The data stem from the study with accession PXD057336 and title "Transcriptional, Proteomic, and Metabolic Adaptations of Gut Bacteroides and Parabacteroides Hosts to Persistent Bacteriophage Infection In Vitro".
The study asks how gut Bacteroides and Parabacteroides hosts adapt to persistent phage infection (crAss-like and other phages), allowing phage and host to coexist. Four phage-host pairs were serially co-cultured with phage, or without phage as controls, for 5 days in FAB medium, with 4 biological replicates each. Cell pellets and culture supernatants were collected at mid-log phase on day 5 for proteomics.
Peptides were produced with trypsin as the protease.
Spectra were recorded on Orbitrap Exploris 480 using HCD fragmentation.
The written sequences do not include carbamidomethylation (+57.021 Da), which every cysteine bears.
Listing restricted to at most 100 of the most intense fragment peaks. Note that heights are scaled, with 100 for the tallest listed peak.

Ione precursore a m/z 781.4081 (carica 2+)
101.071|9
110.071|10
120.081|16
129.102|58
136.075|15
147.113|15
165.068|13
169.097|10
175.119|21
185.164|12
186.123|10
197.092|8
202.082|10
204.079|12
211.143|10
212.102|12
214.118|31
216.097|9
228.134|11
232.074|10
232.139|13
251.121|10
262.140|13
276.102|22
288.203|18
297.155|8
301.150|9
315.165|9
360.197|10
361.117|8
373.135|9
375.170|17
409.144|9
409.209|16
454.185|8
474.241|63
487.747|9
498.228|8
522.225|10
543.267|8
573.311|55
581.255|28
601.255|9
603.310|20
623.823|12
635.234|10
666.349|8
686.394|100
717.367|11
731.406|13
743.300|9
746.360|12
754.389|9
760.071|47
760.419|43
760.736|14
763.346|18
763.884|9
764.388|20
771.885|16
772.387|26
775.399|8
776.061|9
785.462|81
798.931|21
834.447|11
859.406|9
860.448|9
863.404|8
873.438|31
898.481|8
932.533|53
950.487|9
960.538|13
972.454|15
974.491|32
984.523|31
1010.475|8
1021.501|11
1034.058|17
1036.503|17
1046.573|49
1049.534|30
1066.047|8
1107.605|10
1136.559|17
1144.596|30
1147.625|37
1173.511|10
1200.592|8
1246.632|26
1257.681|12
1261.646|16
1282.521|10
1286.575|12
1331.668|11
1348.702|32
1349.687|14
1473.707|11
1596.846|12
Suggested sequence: VNSNTNFVLVNQGR, probability 0.99
Elemental formula: C66H108N22O22; Calculated monoisotopic mass: 1560.8009 Da; Error: +0.5 ppm; Share of listed intensity explained: 34%; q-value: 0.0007; Neutral mass: 1560.802 Da; Cleavage: one end was not made by the enzyme; Residues whose order the peaks leave open: V1-N2
Peak labels: immonium Q 101.071, immonium F 120.081, y1 175.119, a2 186.123, b2-NH3 197.092, b2 214.118, y2 232.139, b3 301.150, y3 360.197, y4 474.241, b5-H2O 498.228, y5 573.311, y6 686.394, y7 785.462, y8 932.533, y9 1046.573, y10 1147.625, y12-NH3 1331.668, y12 1348.702